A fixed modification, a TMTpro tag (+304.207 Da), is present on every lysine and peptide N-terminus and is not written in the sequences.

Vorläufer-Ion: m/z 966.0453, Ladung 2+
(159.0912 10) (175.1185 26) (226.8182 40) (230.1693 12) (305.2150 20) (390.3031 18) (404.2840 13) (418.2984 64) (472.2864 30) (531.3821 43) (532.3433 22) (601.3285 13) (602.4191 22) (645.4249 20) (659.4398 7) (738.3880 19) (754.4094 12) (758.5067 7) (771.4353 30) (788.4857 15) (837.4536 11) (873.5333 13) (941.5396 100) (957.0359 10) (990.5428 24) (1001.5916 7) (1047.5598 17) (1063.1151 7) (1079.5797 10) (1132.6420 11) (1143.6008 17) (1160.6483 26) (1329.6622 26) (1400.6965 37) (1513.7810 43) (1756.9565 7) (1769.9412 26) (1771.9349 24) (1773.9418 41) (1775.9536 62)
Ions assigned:
| m/z | ion |
|---|---|
| 175.1185 | y(1) |
| 771.4353 | y(7) |
| 941.5396 | y(9) |
| 1143.6008 | y(11) |
| 1329.6622 | y(13) |
| 1400.6965 | y(14) |
| 1513.7810 | y(15) |
| 418.2984 | b(1) |
| 531.3821 | b(2) |
| 602.4191 | b(3) |
| 659.4398 | b(4) |
| 788.4857 | b(5) |
| 990.5428 | b(7) |
| 1047.5598 | b(8) |
| 1160.6483 | b(9) |
| 1756.9565 | b(15) |
| 754.4094 | y(7)-NH3 |
| 390.3031 | a(1) |
| 957.0359 | precursor-H2O++ |
| 305.2150 | tag ion |
Hits:
- LIAGESDGLPGITIDR, probability 99%
Chemical formula: C78[13C]7H144N20[15N]2O28; Monoisotopic mass: 1930.0696 Da; Precursor error: +3.3 ppm; Share of listed intensity explained: 59%; Bonds covered: 9 of 15; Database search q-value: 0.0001; Precursor neutral mass: 1930.076 Da

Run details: The proteins underwent trypsin digestion. Instrument for these spectra: Orbitrap Fusion Lumos.